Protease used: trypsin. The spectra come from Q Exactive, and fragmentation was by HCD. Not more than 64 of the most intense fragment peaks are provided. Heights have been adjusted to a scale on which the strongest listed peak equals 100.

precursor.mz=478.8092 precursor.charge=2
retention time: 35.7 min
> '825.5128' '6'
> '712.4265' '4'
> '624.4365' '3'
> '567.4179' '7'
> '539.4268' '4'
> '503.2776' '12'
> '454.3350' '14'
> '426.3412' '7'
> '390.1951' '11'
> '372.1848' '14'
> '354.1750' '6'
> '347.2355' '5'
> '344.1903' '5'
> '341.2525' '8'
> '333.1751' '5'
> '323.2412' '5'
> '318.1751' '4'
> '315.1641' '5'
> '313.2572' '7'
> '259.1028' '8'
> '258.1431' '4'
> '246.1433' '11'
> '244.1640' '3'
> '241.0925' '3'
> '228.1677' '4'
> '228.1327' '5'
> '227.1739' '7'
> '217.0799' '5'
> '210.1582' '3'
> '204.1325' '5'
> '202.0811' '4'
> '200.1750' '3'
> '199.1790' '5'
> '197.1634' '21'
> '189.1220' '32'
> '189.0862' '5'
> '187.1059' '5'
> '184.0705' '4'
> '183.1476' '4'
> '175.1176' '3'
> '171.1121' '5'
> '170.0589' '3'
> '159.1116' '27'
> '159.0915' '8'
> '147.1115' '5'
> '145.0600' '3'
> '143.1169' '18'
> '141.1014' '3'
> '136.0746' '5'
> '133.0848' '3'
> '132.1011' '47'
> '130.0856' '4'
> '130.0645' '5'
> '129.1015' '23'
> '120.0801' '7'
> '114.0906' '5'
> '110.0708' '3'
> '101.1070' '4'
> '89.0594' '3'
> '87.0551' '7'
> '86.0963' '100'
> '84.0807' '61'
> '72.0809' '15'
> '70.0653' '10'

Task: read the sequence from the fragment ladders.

Charge 2+ and m/z 478.8092 put the neutral mass of the precursor at 955.604 Da.

From a start of water plus a proton (19.018), the y ions read from the C-terminal end:
y1 132.1011: +113.0833 = L/I
y2 189.1220: +57.0209 = G
y3 246.1433: +57.0213 = G
y4 333.1751: +87.0318 = S
y5 390.1951: +57.0200 = G
y6 503.2776: +113.0825 = L/I
Subtracting the last y ion from MH+: 453.33 = an unread stretch

From the N-terminus, the b series, with one proton (1.007) as its origin:
b2 228.1677: +227.1604 = a gap, perhaps K + V
b3 341.2525: +113.0848 = L/I
b4 454.3350: +113.0825 = L/I
b5 567.4179: +113.0829 = L/I
b6 624.4365: +57.0186 = G
b(n) 825.5128: +201.0763 = a gap, perhaps N + S
The last b ion falls 113.09 short of MH+ minus water, which corresponds to L/I

These singly charged ions give only part of the sequence: (227.1604 Da)LLLGSGGL. Each L may be isoleucine.

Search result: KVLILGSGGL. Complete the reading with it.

The gap of 227.1604 is KV, calculated 227.163.
Peptide mass: 955.607 Da (calculated).

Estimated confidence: 0.99
Ions assigned:
mz,ion
132.1011,y1
189.1220,y2
246.1433,y3
333.1751,y4
390.1951,y5
503.2776,y6
228.1677,b2
341.2525,b3
454.3350,b4
567.4179,b5
624.4365,b6
825.5128,b9
114.0906,y1-H2O
171.1121,y2-H2O
228.1327,y3-H2O
315.1641,y4-H2O
372.1848,y5-H2O
210.1582,b2-H2O
323.2412,b3-H2O
347.2355,b7-H2O 2+
101.1070,a1
200.1750,a2
313.2572,a3
426.3412,a4
539.4268,a5
145.0600,int. GS
184.0705,int. GSG-H2O
199.1790,int. LI-CO
202.0811,int. GSG
227.1739,int. LI
258.1431,int. LGS
259.1028,int. GSGG
72.0809,immonium V
84.0807,immonium K-NH3
86.0963,immonium L/I